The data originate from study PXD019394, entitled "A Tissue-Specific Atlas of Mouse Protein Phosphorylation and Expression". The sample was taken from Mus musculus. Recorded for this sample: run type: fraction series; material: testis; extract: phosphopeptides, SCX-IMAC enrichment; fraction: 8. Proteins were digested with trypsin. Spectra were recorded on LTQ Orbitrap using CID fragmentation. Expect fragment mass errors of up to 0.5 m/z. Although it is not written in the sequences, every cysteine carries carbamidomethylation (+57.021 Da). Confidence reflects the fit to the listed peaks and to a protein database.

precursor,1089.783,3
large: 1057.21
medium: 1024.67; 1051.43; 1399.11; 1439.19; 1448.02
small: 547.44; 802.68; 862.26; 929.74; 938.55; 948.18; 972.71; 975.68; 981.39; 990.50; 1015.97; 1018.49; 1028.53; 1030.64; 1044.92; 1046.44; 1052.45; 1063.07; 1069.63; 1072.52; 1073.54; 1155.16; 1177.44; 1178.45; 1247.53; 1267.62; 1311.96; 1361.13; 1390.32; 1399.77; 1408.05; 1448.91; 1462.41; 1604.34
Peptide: LMKPPS(+79.97)PEHQS(+79.97)PDTQQEGGEEEEAMVAR
Probability correct: 90%
Backbone bonds with an ion: 6 of 27 | Protein match: ATPase MORC2A (Morc2a, Q69ZX6) | Protein's organism: Mus musculus
Fragment assignments: 547.44 = y5, 1177.44 = y11, 938.55 = y17²⁺, 1267.62 = y22²⁺, 1448.02 = y25²⁺, 981.39 = b16²⁺, 1361.13 = b23²⁺, 1399.11 = y25-H3PO4²⁺, 1439.19 = y25-H2O²⁺, 1247.53 = b22-H3PO4²⁺, 1311.96 = b23-H3PO4²⁺, 1057.21 = prec-H3PO4³⁺, 1178.45 = y11 13C